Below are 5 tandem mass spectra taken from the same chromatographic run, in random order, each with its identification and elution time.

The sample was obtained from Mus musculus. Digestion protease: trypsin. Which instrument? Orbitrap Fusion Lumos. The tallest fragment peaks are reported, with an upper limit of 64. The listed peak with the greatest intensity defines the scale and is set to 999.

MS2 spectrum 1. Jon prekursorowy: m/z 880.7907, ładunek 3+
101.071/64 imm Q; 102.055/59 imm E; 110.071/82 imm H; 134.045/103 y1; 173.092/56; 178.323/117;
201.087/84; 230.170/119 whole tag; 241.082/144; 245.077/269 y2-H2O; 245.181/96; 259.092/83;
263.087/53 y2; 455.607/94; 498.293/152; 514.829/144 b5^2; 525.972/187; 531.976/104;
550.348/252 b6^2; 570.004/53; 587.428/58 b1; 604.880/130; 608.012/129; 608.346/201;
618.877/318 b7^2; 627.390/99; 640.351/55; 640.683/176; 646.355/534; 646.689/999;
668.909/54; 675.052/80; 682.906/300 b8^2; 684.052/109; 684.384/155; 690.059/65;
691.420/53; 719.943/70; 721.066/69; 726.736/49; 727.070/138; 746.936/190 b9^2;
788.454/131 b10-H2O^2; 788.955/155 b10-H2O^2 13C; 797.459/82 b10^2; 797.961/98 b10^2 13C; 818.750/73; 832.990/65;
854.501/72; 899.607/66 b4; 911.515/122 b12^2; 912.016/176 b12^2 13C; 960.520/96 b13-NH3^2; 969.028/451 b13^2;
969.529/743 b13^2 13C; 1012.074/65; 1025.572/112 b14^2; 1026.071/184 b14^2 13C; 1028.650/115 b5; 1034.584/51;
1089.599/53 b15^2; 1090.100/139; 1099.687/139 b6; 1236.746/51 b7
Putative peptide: [TMT6plex]-K[TMT6plex]ALQEAHQQTLDDLQAEED [99%]
RT: 47.7 min

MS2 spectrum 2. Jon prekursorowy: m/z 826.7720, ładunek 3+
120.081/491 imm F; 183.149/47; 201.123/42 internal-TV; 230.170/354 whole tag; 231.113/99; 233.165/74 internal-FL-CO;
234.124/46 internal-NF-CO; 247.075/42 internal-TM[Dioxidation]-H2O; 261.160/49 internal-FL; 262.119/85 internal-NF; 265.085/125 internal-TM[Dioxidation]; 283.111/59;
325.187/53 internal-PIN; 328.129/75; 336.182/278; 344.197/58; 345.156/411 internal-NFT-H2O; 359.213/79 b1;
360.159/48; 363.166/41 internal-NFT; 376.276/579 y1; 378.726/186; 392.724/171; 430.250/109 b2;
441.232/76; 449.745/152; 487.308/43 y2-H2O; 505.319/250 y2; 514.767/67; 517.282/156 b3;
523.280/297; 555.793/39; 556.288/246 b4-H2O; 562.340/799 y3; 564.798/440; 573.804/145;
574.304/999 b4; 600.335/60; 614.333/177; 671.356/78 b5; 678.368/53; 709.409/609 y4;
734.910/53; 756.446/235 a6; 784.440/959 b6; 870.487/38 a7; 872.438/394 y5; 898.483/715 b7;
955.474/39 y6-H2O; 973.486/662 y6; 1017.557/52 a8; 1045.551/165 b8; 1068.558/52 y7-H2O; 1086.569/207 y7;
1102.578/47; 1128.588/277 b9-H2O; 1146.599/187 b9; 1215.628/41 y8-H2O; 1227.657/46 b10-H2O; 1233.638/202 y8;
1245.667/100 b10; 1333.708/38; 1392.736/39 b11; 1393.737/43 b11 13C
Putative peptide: [TMT6plex]-EASGPINFTVFLTM[Dioxidation]FGEK[TMT6plex] [90%]
RT: 85.2 min

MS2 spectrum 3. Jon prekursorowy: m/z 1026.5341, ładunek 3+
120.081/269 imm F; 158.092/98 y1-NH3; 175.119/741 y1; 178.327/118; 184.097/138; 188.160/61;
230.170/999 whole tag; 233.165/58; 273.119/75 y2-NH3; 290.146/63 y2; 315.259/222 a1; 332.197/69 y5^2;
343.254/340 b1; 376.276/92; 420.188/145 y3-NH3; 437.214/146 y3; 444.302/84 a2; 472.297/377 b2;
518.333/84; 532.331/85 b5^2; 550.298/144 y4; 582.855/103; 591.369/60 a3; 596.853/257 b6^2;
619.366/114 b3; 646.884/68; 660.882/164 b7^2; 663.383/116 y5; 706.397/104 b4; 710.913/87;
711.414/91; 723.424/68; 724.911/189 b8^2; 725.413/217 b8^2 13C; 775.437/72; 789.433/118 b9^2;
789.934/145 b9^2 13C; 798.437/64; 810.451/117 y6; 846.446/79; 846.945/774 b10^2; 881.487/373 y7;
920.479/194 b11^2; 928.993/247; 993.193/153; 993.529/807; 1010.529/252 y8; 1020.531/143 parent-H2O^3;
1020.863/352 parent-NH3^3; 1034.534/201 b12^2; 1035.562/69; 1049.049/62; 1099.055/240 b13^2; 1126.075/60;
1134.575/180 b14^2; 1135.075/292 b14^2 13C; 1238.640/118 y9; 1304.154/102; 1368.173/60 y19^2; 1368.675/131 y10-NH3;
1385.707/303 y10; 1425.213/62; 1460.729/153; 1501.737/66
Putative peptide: [TMT6plex]-IEFSK[TMT6plex]EQQEDFK[Succinyl]EAFLLFDR [90%]
RT: 82.5 min

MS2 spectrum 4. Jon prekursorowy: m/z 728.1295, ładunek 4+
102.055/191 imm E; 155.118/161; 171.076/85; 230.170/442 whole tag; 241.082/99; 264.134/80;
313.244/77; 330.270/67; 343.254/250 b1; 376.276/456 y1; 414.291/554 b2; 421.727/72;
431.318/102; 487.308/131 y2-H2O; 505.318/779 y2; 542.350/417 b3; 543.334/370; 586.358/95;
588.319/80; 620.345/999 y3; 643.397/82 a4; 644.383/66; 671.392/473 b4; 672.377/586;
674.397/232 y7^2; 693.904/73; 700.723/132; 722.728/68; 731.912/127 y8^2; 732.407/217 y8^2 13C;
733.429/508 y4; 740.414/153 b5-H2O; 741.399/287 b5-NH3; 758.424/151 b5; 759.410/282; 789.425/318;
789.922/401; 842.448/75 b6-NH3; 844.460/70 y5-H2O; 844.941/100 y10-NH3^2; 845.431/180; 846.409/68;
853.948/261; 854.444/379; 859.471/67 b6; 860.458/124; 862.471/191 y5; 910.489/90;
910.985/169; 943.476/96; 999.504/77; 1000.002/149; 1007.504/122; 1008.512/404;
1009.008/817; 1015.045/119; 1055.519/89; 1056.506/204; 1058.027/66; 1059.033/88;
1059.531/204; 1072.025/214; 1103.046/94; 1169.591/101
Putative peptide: [TMT6plex]-LAQESTMDVENDK[TMT6plex]QQ[Deamidated]LDEK[TMT6plex] [95%]
RT: 51.6 min

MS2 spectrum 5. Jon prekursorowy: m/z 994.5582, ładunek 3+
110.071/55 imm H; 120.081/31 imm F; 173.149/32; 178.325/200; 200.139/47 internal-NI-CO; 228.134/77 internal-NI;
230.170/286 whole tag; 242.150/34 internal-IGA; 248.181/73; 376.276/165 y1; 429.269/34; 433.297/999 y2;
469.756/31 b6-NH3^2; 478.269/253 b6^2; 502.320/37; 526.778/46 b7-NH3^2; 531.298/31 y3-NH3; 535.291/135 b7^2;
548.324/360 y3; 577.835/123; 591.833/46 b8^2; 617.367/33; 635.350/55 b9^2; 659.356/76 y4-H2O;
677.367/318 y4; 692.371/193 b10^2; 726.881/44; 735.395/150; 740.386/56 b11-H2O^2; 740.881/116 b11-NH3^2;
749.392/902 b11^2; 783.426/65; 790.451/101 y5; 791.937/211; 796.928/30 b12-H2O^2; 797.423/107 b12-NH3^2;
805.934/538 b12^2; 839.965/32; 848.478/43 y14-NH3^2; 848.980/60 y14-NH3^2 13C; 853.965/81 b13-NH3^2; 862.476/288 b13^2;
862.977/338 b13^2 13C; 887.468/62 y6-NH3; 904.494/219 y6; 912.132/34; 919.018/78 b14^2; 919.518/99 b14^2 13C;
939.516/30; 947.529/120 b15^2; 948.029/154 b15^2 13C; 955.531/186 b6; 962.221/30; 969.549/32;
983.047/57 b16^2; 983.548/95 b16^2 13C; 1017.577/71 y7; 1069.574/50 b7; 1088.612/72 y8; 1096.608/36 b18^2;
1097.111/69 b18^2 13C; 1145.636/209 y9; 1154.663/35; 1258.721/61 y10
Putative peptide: [TMT6plex]-FRGHLDNISNNLLIGAINIEN[Deamidated]GK[TMT6plex] [99%]
RT: 71.5 min